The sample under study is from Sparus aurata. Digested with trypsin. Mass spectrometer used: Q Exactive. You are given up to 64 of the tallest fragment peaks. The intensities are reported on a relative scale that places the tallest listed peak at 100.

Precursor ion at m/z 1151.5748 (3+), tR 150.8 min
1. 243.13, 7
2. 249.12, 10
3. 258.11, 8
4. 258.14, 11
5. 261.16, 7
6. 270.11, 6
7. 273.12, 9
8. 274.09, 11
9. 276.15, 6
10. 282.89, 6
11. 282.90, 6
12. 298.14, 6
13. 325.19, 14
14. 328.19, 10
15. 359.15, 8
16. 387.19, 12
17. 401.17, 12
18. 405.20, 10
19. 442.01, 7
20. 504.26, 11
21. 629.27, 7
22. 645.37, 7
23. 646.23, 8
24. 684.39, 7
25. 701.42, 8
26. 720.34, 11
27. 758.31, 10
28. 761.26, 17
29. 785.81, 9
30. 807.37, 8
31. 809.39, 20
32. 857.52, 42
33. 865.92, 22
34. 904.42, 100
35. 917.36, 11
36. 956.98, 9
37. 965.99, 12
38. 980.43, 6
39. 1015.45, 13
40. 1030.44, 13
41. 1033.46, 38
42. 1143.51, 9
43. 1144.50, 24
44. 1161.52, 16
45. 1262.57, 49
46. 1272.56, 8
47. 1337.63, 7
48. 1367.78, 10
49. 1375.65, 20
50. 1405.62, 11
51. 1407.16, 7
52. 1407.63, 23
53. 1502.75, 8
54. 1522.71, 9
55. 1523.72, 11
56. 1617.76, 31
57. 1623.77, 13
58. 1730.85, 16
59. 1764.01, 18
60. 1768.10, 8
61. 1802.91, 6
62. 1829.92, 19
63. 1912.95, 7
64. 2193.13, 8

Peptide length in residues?
29 amino acid residues.

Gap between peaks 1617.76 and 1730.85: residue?
Gap 113.09: leucine or isoleucine (L/I), residue mass 113.08.

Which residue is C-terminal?
Lysine [K].

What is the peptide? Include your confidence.
1. LVDFLLRPQC[Carbamidomethyl]MEDLVTFITQEPSTDVEEK: 99%

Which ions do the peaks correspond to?
276.15 y2 | 405.20 y3 | 504.26 y4 | 807.37 y7 | 904.42 y8 | 1033.46 y9 | 1161.52 y10 | 1262.57 y11 | 1375.65 y12 | 1522.71 y13 | 1623.77 y14 | 328.19 b3 | 701.42 b6 | 857.52 b7 | 1502.75 b12 | 1617.76 b13 | 809.39 b13²⁺ | 1730.85 b14 | 865.92 b14²⁺ | 1829.92 b15 | 965.99 b16²⁺ | 258.14 y2-H2O | 387.19 y3-H2O | 1015.45 y9-H2O | 1143.51 y10-H2O | 1144.50 y10-NH3 | 1912.95 b16-H2O | 956.98 b16-H2O²⁺ | 249.12 internal TF | 258.11 internal QE | 261.16 internal FL | 359.15 internal TQE | 401.17 internal PSTD | 629.27 internal PSTDVE | 646.23 internal PQC[Carbamidomethyl]ME | 761.26 internal PQC[Carbamidomethyl]MED | 1523.72 y13 iso1

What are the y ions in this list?
y2, y3, y4, y7, y8, y9, y10, y11, y12, y13 and y14.

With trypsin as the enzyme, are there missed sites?
None.